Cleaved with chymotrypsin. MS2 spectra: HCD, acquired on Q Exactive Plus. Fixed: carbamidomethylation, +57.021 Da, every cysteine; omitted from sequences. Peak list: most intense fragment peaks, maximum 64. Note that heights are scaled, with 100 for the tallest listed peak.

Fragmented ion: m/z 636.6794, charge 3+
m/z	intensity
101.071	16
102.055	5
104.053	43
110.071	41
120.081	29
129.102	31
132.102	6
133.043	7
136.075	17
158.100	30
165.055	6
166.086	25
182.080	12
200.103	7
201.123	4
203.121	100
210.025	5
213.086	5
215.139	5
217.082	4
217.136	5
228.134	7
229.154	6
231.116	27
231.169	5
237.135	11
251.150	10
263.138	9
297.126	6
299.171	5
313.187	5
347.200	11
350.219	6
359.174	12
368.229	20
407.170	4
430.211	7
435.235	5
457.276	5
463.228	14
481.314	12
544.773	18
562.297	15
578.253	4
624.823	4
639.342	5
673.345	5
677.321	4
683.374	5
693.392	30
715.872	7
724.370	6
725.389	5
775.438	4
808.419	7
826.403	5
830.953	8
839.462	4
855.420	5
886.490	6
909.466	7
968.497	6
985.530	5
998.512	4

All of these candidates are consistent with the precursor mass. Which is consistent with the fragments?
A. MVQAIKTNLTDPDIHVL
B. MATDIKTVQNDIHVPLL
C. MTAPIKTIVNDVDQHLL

The answer is A.

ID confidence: 99%
Annotation: 132.102 y(1), 231.169 y(2), 368.229 y(3), 481.314 y(4), 693.392 y(6), 347.200 y(6)++, 808.419 y(7), 909.466 y(8), 683.374 y(12)++, 775.438 y(14)++, 839.462 y(15)++, 231.116 b(2), 359.174 b(3), 430.211 b(4), 886.490 b(8), 350.219 y(3)-H2O, 830.953 y(15)-NH3++, 435.235 b(8)-NH3++, 203.121 a(2), 200.103 internal QA, 213.086 internal DP, 215.139 internal LT, 217.082 internal TD, 228.134 internal VQ, 237.135 internal HV, 251.150 internal IH, 299.171 internal VQA, 313.187 internal QAI, 457.276 internal IKTN, 463.228 internal PDIH, 562.297 internal PDIHV, 101.071 immonium Q, 104.053 immonium M, 110.071 immonium H